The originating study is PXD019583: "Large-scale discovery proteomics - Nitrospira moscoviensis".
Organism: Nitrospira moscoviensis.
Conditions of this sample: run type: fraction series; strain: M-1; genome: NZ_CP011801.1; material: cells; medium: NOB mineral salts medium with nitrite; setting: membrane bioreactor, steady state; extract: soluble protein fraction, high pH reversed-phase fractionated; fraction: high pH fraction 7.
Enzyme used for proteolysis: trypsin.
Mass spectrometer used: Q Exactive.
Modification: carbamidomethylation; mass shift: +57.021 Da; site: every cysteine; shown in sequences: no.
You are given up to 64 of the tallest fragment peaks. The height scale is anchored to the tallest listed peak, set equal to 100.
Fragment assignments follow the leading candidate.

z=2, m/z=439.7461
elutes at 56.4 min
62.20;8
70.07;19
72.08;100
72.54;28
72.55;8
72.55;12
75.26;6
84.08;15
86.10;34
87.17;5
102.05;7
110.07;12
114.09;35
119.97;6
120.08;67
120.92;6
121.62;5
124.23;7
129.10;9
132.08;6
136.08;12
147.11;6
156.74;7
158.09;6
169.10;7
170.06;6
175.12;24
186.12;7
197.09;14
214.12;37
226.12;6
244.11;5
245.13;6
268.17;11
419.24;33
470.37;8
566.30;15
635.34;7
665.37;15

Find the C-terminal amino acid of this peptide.
R (arginine).

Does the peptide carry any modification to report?
Modifications to report: none.

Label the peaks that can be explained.
- y1 +R, 175.12
- y3 +PF, 419.24
- y4 +F, 566.30
- y5 +V, 665.37
- b2 +VN, 214.12
- y1-NH3, 158.09
- b2-NH3, 197.09
- a2, 186.12
- int. FP, 245.13
- immonium P, 70.07
- immonium V, 72.08
- immonium F, 120.08

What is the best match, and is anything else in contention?
VNVFPFR (0.95)

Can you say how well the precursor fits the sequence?
Error -3.8 ppm vs. calculated m/z 439.7478.